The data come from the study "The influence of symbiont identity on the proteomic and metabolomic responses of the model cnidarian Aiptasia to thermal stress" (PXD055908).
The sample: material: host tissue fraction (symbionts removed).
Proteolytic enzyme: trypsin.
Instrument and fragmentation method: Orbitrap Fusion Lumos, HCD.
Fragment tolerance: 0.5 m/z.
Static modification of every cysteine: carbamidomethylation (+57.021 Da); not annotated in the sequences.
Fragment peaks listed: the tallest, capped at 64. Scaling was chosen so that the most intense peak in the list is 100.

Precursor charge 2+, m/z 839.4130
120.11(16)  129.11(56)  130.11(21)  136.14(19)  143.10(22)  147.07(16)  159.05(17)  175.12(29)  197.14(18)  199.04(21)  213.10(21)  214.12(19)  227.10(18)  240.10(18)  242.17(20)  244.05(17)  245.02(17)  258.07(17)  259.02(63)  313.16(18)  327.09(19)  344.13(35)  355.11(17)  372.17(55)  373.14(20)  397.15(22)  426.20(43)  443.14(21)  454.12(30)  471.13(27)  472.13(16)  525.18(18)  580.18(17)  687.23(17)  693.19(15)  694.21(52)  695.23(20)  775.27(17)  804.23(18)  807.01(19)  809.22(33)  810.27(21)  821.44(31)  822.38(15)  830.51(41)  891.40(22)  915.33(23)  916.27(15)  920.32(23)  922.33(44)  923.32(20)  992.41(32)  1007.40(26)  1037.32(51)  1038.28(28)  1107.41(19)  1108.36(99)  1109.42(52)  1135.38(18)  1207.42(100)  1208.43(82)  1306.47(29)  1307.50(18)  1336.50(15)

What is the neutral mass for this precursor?
It comes to 1676.811 Da, via (m/z − 1.00728) × 2.

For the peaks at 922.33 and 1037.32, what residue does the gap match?
Spacing 114.99 -> aspartate (D), residue mass 115.03.

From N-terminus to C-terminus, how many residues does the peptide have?
16 amino acid residues.

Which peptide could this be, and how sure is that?
SGNLVVADIDYQGNGR [99%]

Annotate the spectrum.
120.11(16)[?]  129.11(56)[?]  130.11(21)[?]  136.14(19)[?]  143.10(22)[?]  147.07(16)[?]  159.05(17)[?]  175.12(29)[y1]  197.14(18)[?]  199.04(21)[?]  213.10(21)[?]  214.12(19)[?]  227.10(18)[?]  240.10(18)[?]  242.17(20)[?]  244.05(17)[?]  245.02(17)[?]  258.07(17)[?]  259.02(63)[b3]  313.16(18)[?]  327.09(19)[?]  344.13(35)[?]  355.11(17)[b4-NH3]  372.17(55)[b4]  373.14(20)[?]  397.15(22)[?]  426.20(43)[?]  443.14(21)[a5]  454.12(30)[b5-NH3]  471.13(27)[b5]  472.13(16)[?]  525.18(18)[?]  580.18(17)[?]  687.23(17)[?]  693.19(15)[?]  694.21(52)[y6]  695.23(20)[y6 isotope]  775.27(17)[?]  804.23(18)[?]  807.01(19)[?]  809.22(33)[y7]  810.27(21)[y7 isotope]  821.44(31)[?]  822.38(15)[?]  830.51(41)[prec-H2O++]  891.40(22)[?]  915.33(23)[?]  916.27(15)[?]  920.32(23)[?]  922.33(44)[y8]  923.32(20)[y8 isotope]  992.41(32)[?]  1007.40(26)[?]  1037.32(51)[y9]  1038.28(28)[y9 isotope]  1107.41(19)[?]  1108.36(99)[y10]  1109.42(52)[y10 isotope]  1135.38(18)[?]  1207.42(100)[y11]  1208.43(82)[y11 isotope]  1306.47(29)[y12]  1307.50(18)[y12 isotope]  1336.50(15)[?]